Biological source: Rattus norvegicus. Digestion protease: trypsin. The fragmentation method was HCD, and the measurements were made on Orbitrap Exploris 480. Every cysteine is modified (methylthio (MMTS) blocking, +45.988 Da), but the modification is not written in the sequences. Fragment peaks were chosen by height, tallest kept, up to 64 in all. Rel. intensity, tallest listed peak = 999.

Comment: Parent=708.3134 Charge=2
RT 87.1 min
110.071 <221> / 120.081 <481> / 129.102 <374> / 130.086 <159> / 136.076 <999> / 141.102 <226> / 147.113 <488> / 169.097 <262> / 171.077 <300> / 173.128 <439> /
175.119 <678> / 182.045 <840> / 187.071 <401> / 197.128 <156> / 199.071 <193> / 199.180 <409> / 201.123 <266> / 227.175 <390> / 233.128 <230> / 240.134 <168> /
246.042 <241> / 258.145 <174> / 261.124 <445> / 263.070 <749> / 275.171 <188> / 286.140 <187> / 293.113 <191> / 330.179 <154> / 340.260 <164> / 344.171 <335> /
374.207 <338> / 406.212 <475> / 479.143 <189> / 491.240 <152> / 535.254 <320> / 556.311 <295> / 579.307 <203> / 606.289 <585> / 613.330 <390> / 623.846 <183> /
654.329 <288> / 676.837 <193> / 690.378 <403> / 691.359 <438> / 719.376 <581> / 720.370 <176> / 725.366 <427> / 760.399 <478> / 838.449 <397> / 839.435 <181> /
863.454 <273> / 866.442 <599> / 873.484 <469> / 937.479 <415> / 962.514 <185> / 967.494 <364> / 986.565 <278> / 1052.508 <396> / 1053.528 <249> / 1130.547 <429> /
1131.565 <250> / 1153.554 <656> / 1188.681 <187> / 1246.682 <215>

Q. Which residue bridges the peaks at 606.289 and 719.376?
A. The distance between the peaks is 113.087, which fits the residue mass of leucine or isoleucine (L/I), 113.084.

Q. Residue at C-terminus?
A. K = lysine.

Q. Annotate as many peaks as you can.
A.
- immonium F, 120.081
- y1-18, 129.102
- y1-17, 130.086
- y1, 147.113
- b2-64, 199.071
- y2-17, 258.145
- b2, 263.070
- y2, 275.171
- y3, 406.212
- b4, 479.143
- y4, 535.254
- y5, 606.289
- y6, 719.376
- y7, 866.442
- y8, 937.479
- y9, 1052.508
- y10, 1153.554

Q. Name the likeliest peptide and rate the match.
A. DM[Oxidation]TDAFLAEMQK
Certainty: 0.99

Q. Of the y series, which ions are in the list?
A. y1, y2, y3, y4, y5, y6, y7, y8, y9 and y10.

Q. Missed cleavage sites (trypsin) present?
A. Missed cleavages: none.

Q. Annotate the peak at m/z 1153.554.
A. m/z 1153.554 is y10: the last 10 residues (TDAFLAEMQK), charge 1+.